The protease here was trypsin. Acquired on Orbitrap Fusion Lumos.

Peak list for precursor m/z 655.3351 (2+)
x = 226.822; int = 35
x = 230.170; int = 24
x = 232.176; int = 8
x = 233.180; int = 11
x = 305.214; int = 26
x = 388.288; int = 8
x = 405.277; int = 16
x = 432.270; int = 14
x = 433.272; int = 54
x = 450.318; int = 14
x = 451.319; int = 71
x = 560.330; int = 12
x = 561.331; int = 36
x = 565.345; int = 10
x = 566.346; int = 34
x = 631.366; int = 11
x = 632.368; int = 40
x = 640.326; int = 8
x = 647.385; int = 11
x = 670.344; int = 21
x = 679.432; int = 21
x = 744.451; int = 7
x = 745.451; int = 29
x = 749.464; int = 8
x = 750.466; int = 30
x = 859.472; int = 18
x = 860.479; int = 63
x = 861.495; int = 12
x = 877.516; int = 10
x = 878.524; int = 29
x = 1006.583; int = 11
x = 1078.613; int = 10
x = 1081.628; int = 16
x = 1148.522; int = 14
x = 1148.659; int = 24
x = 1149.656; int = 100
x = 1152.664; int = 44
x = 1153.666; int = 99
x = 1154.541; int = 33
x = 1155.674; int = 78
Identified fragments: y5 670.344 | b3 +[TMTpro]-YGD 640.326 | whole tag 305.214
Peptide call: [TMTpro]-YGDMINHR
P(correct): 0.60
Close rivals: something else, 0.40